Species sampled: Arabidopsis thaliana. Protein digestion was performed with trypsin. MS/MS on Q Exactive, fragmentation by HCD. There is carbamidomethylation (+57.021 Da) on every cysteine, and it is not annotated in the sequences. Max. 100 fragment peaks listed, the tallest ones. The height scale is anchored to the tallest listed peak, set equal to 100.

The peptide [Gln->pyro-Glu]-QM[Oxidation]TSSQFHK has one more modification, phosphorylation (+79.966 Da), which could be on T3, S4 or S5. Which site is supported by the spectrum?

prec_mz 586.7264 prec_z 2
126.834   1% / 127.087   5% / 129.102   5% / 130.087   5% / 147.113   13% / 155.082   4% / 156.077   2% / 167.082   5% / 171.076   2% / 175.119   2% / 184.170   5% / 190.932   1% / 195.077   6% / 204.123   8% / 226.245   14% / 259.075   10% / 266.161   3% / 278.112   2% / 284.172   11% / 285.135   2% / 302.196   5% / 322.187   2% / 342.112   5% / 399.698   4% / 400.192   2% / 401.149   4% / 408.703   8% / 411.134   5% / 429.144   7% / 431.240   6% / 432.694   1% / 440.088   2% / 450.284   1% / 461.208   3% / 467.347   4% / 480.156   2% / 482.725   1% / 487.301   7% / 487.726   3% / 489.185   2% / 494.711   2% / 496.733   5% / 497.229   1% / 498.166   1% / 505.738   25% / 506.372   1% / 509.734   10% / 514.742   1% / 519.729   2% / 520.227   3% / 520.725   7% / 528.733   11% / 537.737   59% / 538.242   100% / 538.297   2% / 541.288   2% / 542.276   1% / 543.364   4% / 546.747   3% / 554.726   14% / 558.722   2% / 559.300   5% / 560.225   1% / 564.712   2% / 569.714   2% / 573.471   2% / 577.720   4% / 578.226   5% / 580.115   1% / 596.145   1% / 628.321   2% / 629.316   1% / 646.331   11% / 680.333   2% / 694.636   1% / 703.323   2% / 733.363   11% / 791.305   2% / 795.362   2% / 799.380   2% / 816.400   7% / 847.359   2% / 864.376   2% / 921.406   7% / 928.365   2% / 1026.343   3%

T3 accounts for b_3 at 440.088 and y_6 at 733.363, which S4 cannot do. b_3 at 440.088, y_5 at 646.331 and y_6 at 733.363: consistent with T3, not with S5. Modification site T3, peptide [Gln->pyro-Glu]-QM[Oxidation]T[Phospho]SSQFHK.

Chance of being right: 0.99
Identified fragments: {"y_1-H2O": 129.102, "y_1-NH3": 130.087, "y_1": 147.113, "b_2-CH4SO": 195.077, "b_2": 259.075, "y_2-H2O": 266.161, "y_2": 284.172, "b_3-H3PO4": 342.112, "y_7-H3PO4^2": 408.703, "b_4-H3PO4": 429.144, "y_3": 431.240, "b_3": 440.088, "p-H3PO4^2": 537.737, "y_4-H2O": 541.288, "y_4-NH3": 542.276, "p-CH4SO^2": 554.726, "y_4": 559.300, "p-H2O^2": 577.720, "p-H2O^2 isotope": 578.226, "b_5-H2O": 596.145, "y_5-H2O": 628.321, "y_5": 646.331, "y_6": 733.363, "b_7-H3PO4": 791.305, "y_7-H3PO4": 816.400, "b_8-H3PO4": 928.365, "b_8": 1026.343}